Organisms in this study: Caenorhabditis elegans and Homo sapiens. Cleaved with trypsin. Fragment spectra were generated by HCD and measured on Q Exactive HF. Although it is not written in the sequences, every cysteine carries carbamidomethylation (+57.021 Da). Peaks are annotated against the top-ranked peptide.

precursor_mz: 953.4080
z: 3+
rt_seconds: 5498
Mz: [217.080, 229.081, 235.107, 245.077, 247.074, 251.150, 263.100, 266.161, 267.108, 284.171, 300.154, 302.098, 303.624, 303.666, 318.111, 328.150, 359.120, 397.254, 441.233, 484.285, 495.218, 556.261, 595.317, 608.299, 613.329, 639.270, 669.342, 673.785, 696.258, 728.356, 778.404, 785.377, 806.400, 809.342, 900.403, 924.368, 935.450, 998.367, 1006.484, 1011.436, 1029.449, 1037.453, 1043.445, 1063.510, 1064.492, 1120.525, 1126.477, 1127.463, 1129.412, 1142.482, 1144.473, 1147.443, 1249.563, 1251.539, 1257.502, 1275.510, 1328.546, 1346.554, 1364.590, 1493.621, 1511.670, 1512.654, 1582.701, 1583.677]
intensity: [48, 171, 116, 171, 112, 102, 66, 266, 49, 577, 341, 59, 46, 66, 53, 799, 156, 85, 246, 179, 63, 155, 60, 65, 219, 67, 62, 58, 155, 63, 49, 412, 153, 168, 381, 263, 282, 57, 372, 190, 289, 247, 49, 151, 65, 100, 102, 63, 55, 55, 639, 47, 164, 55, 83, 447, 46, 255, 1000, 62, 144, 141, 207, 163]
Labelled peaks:
266.16	y2-H2O+
284.17	y2+
302.10	int GED
318.11	int AMD
359.12	int GGED
397.25	y3+
484.29	y4+
495.22	int DLHE
595.32	y5-H2O+
613.33	y5+
673.79	y12++
728.36	y6+
785.38	y7+
900.40	y8+
1011.44	y9-H2O+
1029.45	y9+
1064.49	b10+
1126.48	y10-H2O+
1142.48	y21-H2O++
1144.47	y10+
1257.50	y11-H2O+
1275.51	y11+
1328.55	y12-H2O+
1346.55	y12+
1493.62	y13+
1512.65	b14+
1583.68	b15+
Assignment: [Carbamyl]-ADVLDLHEAGGEDFAMDEDGDESIHK, 70%
Precursor neutral mass: 2857.202 Da